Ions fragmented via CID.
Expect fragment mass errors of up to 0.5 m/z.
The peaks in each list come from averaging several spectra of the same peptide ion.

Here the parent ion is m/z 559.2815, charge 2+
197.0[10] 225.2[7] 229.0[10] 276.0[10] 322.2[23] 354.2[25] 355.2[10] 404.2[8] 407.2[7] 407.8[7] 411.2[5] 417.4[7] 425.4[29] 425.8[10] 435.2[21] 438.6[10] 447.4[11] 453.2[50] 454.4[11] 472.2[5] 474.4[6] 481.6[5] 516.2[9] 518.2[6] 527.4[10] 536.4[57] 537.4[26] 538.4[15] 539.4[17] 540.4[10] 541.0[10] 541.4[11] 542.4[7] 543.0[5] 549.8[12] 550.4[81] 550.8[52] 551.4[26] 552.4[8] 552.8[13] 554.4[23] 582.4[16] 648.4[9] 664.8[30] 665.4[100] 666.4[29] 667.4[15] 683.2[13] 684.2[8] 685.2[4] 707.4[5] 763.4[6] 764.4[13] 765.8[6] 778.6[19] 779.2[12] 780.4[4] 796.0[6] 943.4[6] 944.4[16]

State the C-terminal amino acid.
Arginine, written R.

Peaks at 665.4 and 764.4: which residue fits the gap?
Observed 99.0, residue mass 99.1, matched to valine (V).

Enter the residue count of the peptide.
Residue count: 9.

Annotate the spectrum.
197.0 a2, 225.2 b2, 322.2 y2, 354.2 b3, 417.4 y3-H2O, 435.2 y3, 447.4 y7++, 453.2 b4, 454.4 b4 iso1, 518.2 y4-H2O, 536.4 y4, 537.4 y4 iso1, 550.4 prec-H2O++, 582.4 b5, 648.4 y5-NH3, 665.4 y5, 666.4 y5 iso1, 683.2 b6, 764.4 y6, 943.4 b8

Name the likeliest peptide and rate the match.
{"Q[-17.0265]LEVETLM[+15.9949]R": "99%"}

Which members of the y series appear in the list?
y2, y3, y4, y5, y6 and y7.

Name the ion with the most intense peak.
The peak at m/z 665.4 is the ion y5, which here means the last 5 residues (ETLMR), charge 1+.

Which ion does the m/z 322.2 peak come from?
m/z 322.2 is identified as y2, representing the last 2 residues (MR), charge 1+.

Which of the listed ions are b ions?
b2, b3, b4, b5, b6 and b8.